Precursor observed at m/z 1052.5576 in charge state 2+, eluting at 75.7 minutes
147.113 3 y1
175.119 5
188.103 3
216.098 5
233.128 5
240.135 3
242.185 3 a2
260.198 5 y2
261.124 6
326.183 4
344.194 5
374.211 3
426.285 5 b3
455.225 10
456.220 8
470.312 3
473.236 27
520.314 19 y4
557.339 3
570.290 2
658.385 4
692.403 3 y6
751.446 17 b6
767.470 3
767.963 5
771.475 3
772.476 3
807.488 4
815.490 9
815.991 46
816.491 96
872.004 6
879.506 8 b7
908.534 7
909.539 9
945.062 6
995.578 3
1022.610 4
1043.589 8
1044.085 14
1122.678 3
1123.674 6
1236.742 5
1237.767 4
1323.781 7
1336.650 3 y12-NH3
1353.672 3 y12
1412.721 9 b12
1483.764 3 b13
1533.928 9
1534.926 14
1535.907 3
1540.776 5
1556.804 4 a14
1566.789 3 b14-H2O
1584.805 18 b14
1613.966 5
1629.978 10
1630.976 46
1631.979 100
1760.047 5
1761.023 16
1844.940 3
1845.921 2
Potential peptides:
1. [+57.0215]-VIRPLDQPSSFDATPYIK (confidence 30%)
Observed mass: 2103.101 Da

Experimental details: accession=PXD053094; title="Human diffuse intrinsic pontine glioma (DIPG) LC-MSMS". The sample originates from Homo sapiens. Sample conditions: material: anti-Flag immunoprecipitate from whole-cell lysate; extract: Flag affinity pull-down, SDS-PAGE gel bands. The enzyme used for digestion was trypsin. MS2 spectra: HCD, acquired on Q Exactive HF.